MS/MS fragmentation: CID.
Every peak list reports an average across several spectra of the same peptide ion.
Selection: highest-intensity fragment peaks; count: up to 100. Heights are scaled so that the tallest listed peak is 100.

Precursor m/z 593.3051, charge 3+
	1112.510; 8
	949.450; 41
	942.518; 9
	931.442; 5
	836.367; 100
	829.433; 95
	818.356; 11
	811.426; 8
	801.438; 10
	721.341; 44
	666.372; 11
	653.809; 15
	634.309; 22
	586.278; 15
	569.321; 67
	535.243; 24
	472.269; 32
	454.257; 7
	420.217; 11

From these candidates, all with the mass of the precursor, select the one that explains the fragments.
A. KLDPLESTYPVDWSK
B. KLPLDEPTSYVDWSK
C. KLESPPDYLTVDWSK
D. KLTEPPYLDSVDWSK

The answer is D, KLTEPPYLDSVDWSK. Compare the matched b and y ions: 4 for A, 3 for B, 3 for C and 13 for D.

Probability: 0.99
Explained peaks: y3 at 420.22 | b4-H2O at 454.26 | b4 at 472.27 | y4 at 535.24 | b5 at 569.32 | int(PPYLD) at 586.28 | y5 at 634.31 | y11^2+ at 653.81 | b6 at 666.37 | y6 at 721.34 | a7 at 801.44 | b7-H2O at 811.43 | y7-H2O at 818.36 | b7 at 829.43 | y7 at 836.37 | y8-H2O at 931.44 | b8 at 942.52 | y8 at 949.45 | y9 at 1112.51